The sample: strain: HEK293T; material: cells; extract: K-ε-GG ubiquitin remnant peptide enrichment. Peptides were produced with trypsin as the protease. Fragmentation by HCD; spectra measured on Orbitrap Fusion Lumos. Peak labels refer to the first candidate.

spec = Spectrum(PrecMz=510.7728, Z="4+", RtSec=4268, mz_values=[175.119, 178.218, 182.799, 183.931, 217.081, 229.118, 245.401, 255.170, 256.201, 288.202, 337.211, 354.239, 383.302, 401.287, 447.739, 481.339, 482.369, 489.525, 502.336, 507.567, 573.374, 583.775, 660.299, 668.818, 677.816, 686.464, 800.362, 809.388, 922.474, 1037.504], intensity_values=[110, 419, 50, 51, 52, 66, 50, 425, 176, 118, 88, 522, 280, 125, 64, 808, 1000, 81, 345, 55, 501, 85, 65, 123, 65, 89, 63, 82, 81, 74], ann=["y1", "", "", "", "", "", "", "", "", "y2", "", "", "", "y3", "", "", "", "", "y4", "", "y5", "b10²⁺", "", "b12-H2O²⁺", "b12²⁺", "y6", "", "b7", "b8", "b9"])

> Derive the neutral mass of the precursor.
2039.062 Da, from (m/z − 1.00728) × 4.

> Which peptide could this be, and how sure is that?
GEHK[+114.0429]SGVLDESTIATILR (0.99)

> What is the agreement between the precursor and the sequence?
Calculation gives m/z 510.7735, hence an error of -1.3 ppm.

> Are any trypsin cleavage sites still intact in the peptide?
Missed sites: 0.

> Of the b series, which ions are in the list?
b7, b8, b9, b10 and b12.